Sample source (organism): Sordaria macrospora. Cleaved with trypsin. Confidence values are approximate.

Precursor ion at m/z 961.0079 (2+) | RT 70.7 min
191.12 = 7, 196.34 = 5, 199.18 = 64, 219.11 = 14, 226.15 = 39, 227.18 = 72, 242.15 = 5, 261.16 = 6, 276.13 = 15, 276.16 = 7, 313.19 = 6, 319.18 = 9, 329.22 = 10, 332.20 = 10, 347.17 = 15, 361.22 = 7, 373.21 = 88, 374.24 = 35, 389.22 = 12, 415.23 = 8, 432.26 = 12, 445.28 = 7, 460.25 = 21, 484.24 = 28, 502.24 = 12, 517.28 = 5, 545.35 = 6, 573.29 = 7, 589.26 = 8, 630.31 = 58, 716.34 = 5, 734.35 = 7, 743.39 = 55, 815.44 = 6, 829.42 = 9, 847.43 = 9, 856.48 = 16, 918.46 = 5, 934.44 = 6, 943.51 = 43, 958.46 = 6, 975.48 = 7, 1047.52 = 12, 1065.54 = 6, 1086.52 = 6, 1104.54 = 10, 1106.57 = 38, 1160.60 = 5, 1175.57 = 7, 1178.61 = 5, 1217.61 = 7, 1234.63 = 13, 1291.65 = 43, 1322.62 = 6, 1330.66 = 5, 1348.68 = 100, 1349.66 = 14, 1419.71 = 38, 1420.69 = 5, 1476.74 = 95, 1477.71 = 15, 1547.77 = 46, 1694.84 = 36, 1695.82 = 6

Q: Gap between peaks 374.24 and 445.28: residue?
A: Spacing 71.04 -> alanine (A), residue mass 71.04.

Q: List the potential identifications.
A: IIFAGAGGQYSILGAEPKE, secure

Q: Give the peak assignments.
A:
- internal FA-CO, 191.12
- a2, 199.18
- internal FA, 219.11
- internal PK, 226.15
- b2, 227.18
- internal LGA, 242.15
- internal IF, 261.16
- internal FAG, 276.13
- y2, 276.16
- internal IFA, 332.20
- internal FAGA, 347.17
- y3, 373.21
- b3, 374.24
- internal IFAG, 389.22
- b4, 445.28
- y4-H2O, 484.24
- y5, 573.29
- y6, 630.31
- y7, 743.39
- b9, 815.44
- y8, 856.48
- y9, 943.51
- b11-H2O, 1047.52
- b11, 1065.54
- y10, 1106.57
- y11-NH3, 1217.61
- y11, 1234.63
- y12, 1291.65
- y13-H2O, 1330.66
- y13, 1348.68
- y14, 1419.71
- y15, 1476.74
- y16, 1547.77
- y17, 1694.84

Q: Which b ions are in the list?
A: b2, b3, b4, b9 and b11.